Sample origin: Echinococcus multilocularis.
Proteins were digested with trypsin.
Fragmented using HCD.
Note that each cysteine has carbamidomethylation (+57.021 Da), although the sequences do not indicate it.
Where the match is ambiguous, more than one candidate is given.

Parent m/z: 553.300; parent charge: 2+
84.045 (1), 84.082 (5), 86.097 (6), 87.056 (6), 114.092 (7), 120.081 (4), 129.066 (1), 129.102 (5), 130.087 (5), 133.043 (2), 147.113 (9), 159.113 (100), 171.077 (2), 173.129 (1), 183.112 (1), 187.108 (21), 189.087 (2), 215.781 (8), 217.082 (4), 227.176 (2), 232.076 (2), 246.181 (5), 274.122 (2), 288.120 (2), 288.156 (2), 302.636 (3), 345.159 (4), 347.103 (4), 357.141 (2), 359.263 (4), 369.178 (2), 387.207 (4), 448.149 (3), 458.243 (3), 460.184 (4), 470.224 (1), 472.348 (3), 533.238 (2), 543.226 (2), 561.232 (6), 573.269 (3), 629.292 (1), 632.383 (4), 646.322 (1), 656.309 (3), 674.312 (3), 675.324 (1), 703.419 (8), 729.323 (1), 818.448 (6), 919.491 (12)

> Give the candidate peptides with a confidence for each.
#1 SVTDACLLVK (prob. 0.99)

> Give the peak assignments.
147.11 [y(1)], 246.18 [y(2)], 359.26 [y(3)], 472.35 [y(4)], 632.38 [y(5)], 703.42 [y(6)], 818.45 [y(7)], 919.49 [y(8)], 187.11 [b(2)], 288.16 [b(3)], 129.10 [y(1)-H2O], 130.09 [y(1)-NH3], 729.32 [b(7)-H2O], 159.11 [a(2)], 189.09 [internal-TD-CO], 217.08 [internal-TD], 227.18 [internal-LL], 232.08 [internal-AC], 274.12 [internal-CL], 288.12 [internal-TDA], 345.16 [internal-ACL], 347.10 [internal-DAC], 387.21 [internal-CLL], 448.15 [internal-TDAC], 458.24 [internal-ACLL], 460.18 [internal-DACL], 84.08 [imm(K-NH3)], 86.10 [imm(L/I)], 133.04 [imm(C(cam))]

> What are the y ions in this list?
y1, y2, y3, y4, y5, y6, y7 and y8.

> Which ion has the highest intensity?
m/z 159.113 is labelled a(2), which refers to the first 2 residues (SV), charge 1+, minus CO.

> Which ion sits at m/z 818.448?
Assignment for m/z 818.448: y(7), i.e. the last 7 residues (DACLLVK), charge 1+.